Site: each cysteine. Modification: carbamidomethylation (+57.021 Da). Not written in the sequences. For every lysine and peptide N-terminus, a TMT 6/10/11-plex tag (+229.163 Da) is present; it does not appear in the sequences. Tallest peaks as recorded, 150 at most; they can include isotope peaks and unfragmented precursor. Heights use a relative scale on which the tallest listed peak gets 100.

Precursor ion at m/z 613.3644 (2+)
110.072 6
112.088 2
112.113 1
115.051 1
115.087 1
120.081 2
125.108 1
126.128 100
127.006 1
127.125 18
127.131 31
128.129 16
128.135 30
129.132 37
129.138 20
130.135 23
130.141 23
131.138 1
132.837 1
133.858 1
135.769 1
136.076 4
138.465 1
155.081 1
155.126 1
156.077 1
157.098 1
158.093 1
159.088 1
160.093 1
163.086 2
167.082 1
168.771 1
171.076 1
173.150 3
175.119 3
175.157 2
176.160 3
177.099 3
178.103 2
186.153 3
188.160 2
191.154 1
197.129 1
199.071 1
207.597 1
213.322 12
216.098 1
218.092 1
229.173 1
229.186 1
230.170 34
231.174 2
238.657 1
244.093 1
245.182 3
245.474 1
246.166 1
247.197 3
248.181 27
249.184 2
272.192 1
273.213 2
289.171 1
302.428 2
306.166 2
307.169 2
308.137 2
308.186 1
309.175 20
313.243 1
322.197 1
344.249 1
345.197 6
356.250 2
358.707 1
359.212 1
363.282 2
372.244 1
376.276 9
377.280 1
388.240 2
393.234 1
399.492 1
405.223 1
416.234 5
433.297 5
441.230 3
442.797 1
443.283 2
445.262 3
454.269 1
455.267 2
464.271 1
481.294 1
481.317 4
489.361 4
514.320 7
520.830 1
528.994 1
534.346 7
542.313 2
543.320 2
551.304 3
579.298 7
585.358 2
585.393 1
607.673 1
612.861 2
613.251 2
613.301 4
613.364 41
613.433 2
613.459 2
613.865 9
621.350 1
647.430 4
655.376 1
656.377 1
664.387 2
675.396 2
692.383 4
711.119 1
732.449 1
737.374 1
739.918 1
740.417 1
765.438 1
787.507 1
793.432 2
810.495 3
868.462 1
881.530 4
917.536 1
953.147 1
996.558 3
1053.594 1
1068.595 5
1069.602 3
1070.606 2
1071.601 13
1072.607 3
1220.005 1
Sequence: DAYLTGK
Assignment confidence: almost certain, 99%
Competing matches: -
Calculated monoisotopic mass: 1224.7120 Da
Error: +1.8 ppm
Backbone bonds with an ion: 6 of 6
Protein: DNA gyrase subunit A (gyrA, Q31RN3)
Position in protein: 231-237
Measured neutral mass: 1224.714 Da
Fragment assignments: reporter 126.13, reporter 127.13, reporter 127.13, reporter 128.13, reporter 128.14, reporter 129.13, reporter 129.14, reporter 130.14, reporter 130.14, reporter 131.14, immonium Y 136.08, cleaved tag 230.17, cleaved tag M+1 231.17, b_1 345.20, y_1 376.28, y_1 M+1 377.28, a_2 388.24, b_2 416.23, y_2 433.30, y_3 534.35, a_3 551.30, b_3 579.30, precursor^2 613.36, precursor^2 M+1 613.87, y_4 647.43, a_4 664.39, b_4 692.38, a_5 765.44, b_5 793.43, y_5 810.50, y_6 881.53

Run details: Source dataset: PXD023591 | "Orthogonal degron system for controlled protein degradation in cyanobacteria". The material is from Synechococcus elongatus PCC 7942 = FACHB-805. Sample conditions: strain: PCC 7942; method: TMT labelling, nanoLC-MS/MS Q Exactive HF-X, HCD DDA; mixed conditions: uninduced, 2 h induced, 4 h induced degron system (3 replicates each). Proteins were digested with trypsin.